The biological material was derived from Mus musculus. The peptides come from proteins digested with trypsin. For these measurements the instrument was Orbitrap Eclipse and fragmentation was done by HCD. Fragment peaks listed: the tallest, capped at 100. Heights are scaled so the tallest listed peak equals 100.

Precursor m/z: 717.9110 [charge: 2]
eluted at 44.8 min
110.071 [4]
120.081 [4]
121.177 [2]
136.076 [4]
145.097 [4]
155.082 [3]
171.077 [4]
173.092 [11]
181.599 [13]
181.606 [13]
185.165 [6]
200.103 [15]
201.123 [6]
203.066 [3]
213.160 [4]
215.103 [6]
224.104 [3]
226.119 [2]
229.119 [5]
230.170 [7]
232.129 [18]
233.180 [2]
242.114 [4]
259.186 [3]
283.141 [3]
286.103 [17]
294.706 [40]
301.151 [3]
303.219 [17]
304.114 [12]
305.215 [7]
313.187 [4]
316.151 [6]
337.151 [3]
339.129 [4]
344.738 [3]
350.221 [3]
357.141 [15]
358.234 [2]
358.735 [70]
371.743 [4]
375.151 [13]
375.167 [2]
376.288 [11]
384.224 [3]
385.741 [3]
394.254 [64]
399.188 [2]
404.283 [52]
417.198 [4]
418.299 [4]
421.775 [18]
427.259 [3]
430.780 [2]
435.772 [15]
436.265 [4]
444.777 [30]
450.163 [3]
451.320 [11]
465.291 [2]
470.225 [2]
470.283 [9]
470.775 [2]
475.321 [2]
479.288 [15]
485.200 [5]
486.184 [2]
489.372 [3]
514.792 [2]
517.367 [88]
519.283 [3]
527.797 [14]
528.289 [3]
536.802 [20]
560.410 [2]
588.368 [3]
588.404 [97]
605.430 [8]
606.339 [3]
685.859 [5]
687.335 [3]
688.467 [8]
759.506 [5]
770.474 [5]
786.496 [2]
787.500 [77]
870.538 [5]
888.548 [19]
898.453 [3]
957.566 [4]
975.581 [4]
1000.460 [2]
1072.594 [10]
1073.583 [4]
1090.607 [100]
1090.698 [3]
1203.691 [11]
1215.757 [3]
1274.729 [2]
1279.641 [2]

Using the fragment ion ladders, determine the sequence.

The precursor is at m/z 717.9110, its charge is 2+, and its neutral mass is 1433.807 Da.

From the N-terminus, the b series, with one proton (1.007) as its origin:
b1 404.283: +403.276 = V with the terminal +304.21
b2 517.367: +113.084 = L/I
b3 588.404: +71.037 = A
b5 787.500: +199.096 = possibly A + Q (order not shown)
b6 888.548: +101.048 = T
b7 975.581: +87.033 = S
b8 1090.607: +115.026 = D
b9 1203.691: +113.084 = L/I
From: last b ion; to: whole peptide (MH+ - H2O); difference: 213.11 = possibly G + R, or N + V (order not shown)

Result: (+304.21)-VLA<199.096>TSDL<213.11>, incomplete where a mass is shown. Read L as L or I.

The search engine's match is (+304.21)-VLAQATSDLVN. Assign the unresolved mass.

199.096: QA, 199.096 by calculation
213.11: VN, 213.111 by calculation
The peptide's calculated mass is 1433.805 Da.

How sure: 99%
What each peak is:
m/z 145.097: int(AT-CO)
m/z 155.082: int(AT-H2O)
m/z 173.092: int(AT)
m/z 185.165: int(LV-CO)
m/z 200.103: int(AQ)
m/z 201.123: int(DL-CO)
m/z 203.066: int(SD)
m/z 213.160: int(LV)
m/z 215.103: y2-NH3+
m/z 229.119: int(DL)
m/z 232.129: y2+
m/z 283.141: int(QAT-H2O)
m/z 286.103: int(TSD-H2O)
m/z 301.151: int(QAT)
m/z 304.114: int(TSD)
m/z 305.215: tag ion
m/z 313.187: int(LAQ)
m/z 316.151: int(SDL)
m/z 375.151: int(ATSD)
m/z 376.288: a1+
m/z 384.224: int(LAQA)
m/z 404.283: b1+
m/z 417.198: int(TSDL)
m/z 489.372: a2+
m/z 517.367: b2+
m/z 560.410: a3+
m/z 588.404: b3+
m/z 759.506: a5+
m/z 770.474: b5-NH3+
m/z 787.500: b5+
m/z 870.538: b6-H2O+
m/z 888.548: b6+
m/z 957.566: b7-H2O+
m/z 975.581: b7+
m/z 1072.594: b8-H2O+
m/z 1073.583: b8-NH3+
m/z 1090.607: b8+
m/z 1203.691: b9+